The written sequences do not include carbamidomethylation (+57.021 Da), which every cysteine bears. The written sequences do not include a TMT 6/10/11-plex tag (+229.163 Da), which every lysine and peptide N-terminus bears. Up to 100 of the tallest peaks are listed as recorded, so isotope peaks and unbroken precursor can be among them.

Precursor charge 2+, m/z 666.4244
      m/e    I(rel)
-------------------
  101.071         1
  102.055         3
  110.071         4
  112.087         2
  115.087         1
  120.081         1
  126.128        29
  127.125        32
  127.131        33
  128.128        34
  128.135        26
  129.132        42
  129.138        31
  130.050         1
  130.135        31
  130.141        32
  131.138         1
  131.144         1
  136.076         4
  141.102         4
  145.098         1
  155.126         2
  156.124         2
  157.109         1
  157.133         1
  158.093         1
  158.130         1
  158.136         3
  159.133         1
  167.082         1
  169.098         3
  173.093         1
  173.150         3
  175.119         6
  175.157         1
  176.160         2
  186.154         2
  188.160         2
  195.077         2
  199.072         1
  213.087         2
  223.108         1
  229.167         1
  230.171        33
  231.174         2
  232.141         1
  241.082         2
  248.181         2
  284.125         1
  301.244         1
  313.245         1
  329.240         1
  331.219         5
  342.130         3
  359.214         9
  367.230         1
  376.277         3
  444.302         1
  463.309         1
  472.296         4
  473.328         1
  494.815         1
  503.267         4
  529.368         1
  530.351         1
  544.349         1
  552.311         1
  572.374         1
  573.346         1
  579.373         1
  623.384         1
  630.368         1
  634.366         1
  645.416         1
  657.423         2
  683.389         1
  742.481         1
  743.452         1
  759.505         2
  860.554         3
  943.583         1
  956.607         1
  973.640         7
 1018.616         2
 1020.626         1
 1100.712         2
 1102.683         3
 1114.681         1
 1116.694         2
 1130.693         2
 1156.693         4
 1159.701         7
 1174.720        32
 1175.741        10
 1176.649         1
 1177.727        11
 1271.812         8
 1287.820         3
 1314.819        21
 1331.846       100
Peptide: ELTGKLGR (90%)
Mods: only the fixed ones | Calculated monoisotopic mass: 1330.8338 Da | Precursor mass error: +0.3 ppm | Share of listed intensity explained: 72% | Bond coverage: 6 of 7 | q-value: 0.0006 | From protein: Neuronal pentraxin receptor (NPTXR, O95502) | Organism: Homo sapiens | Precursor neutral mass: 1330.834 Da
Peak identities: 1331.846 prec, 129.132 tag reporter, 128.128 tag reporter, 230.171 intact tag, 127.131 tag reporter, 130.141 tag reporter, 127.125 tag reporter, 129.138 tag reporter, 130.135 tag reporter, 126.128 tag reporter, 128.135 tag reporter, 359.214 b1, 973.640 y7, 175.119 y1, 331.219 a1, 472.296 b2, 860.554 y6, 102.055 E immonium, 112.087 R-17 immonium, 231.174 intact tag isotope, 759.505 y5, 657.423 prec-18^2+, 1100.712 b6, 630.368 b4, 131.138 tag reporter, 444.302 a2, 131.144 tag reporter, 573.346 b3, 158.093 y1-17, 579.373 b7^2+, 232.141 y2, 956.607 y7-17, 157.109 y1-18, 742.481 y5-17

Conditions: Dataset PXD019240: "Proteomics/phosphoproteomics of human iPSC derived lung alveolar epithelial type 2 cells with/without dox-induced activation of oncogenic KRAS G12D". The sample is from Homo sapiens. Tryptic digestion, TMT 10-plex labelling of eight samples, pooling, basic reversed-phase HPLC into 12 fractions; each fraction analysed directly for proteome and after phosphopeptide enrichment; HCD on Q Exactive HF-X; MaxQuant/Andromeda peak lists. For digestion, trypsin was used. The mass spectrometer used for acquisition was Q Exactive HF-X. Processing: isotope clusters collapsed and converted to charge 1; other peaks left as measured.